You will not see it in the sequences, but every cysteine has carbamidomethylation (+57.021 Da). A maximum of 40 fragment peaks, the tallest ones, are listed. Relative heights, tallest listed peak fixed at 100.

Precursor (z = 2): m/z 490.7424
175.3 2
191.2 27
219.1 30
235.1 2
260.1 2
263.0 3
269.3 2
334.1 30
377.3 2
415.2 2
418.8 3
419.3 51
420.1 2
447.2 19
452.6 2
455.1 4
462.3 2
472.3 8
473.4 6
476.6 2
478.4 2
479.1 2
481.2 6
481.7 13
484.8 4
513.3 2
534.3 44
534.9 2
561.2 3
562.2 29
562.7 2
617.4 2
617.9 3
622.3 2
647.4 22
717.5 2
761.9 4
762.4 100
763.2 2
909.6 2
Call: AFDLDPFR
Match probability: 0.99
PTMs: none | Backbone bonds with an ion: 6 of 7 | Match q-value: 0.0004 | Protein's organism: Prymnesium parvum | Residues whose order the peaks leave open: P6-F7
Annotation: 762.4 y(6), 419.3 y(3), 534.3 y(4), 334.1 b(3), 219.1 b(2), 562.2 b(5), 191.2 a(2), 647.4 y(5), 447.2 b(4), 481.7 precursor-H2O++, 909.6 y(7), 175.3 y(1), 420.1 y(3) M+1, 763.2 y(6) M+1

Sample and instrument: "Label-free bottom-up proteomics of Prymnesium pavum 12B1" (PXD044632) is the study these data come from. The sample analysed here came from Prymnesium parvum. Sample details: strain: 12B1; material: lyophilized cell pellet; extract: tryptic peptides (urea/SDS lysate). Digestion: trypsin. The measurements used Orbitrap Fusion as the mass spectrometer and CID for fragmentation. Expect fragment mass errors of up to 0.5 m/z.